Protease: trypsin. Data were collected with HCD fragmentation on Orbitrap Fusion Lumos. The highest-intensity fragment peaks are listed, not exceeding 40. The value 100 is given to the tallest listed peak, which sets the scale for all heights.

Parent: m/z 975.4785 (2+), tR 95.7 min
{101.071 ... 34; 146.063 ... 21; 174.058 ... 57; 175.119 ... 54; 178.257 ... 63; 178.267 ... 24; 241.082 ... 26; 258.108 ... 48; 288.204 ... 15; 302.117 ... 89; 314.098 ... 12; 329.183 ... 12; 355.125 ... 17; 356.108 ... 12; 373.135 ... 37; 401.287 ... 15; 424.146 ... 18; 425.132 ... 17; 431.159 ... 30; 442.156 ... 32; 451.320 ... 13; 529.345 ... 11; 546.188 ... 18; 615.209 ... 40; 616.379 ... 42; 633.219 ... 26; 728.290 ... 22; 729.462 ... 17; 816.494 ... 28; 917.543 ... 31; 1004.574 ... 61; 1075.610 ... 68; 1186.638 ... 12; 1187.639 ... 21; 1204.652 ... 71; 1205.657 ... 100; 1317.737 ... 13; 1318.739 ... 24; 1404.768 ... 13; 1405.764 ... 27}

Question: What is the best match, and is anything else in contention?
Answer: [+42.0106]-MQEDSIEASTSISQLLR
Match confidence: firm
Other possibilities: none close

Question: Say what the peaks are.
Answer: 175.12 y1, 288.20 y2, 401.29 y3, 529.35 y4, 616.38 y5, 729.46 y6, 816.49 y7, 917.54 y8, 1004.57 y9, 1075.61 y10, 1204.65 y11, 1317.74 y12, 1404.77 y13, 174.06 b1, 302.12 b2, 431.16 b3, 546.19 b4, 633.22 b5, 1186.64 y11-H2O, 615.21 b5-H2O, 728.29 b6-H2O, 146.06 a1, 258.11 int. QE, 329.18 int. ISQ, 355.13 int. QED-H2O, 373.14 int. QED, 101.07 imm Q, 1205.66 y11 13C

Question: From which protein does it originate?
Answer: Myopalladin (Mypn, Q5DTJ9), residues 1 to 17.

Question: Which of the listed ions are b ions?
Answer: b1, b2, b3, b4 and b5.

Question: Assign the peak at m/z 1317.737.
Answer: The peak at m/z 1317.737 belongs to y12, i.e. the last 12 residues (IEASTSISQLLR), charge 1+.

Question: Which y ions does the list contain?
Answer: y1, y2, y3, y4, y5, y6, y7, y8, y9, y10, y11, y12 and y13.